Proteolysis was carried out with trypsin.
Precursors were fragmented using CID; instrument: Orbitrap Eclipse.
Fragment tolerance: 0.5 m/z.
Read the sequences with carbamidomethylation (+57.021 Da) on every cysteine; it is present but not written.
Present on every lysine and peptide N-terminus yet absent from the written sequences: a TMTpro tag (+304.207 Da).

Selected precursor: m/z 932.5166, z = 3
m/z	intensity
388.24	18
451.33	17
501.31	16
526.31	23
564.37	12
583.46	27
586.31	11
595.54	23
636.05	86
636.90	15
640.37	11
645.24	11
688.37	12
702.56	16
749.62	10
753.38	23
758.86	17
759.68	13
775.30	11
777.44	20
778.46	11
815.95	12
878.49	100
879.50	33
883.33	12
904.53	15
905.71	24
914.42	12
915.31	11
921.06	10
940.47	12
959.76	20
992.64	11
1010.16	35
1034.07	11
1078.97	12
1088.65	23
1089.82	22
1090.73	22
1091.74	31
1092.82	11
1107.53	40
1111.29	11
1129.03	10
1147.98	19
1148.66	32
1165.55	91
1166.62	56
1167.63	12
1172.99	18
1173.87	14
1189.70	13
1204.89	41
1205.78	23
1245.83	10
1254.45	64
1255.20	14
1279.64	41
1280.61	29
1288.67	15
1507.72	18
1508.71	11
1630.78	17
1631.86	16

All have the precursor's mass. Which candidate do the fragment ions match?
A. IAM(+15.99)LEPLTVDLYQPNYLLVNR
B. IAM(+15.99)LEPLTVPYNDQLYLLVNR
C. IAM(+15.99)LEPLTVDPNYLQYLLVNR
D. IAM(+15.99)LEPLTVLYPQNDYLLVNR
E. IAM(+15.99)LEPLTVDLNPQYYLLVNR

Answer: E

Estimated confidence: almost certain, 99%
Fragment assignments: 388.24 y3, 501.31 y4, 583.46 y9^2, 640.37 y10^2, 702.56 b10^2, 758.86 b11^2, 777.44 y6, 778.46 y6 13C, 815.95 b12^2, 878.49 b5, 879.50 b5 13C, 940.47 y7, 959.76 y16^2, 1010.16 b15^2, 1088.65 b7, 1091.74 b16^2, 1147.98 b17^2, 1165.55 y9, 1166.62 y9 13C, 1189.70 b8 or y20^2, 1204.89 b18^2, 1254.45 b19^2, 1279.64 y10, 1280.61 y10 13C, 1288.67 b9, 1507.72 y12, 1508.71 y12 13C, 1630.78 b12, 1631.86 b12 13C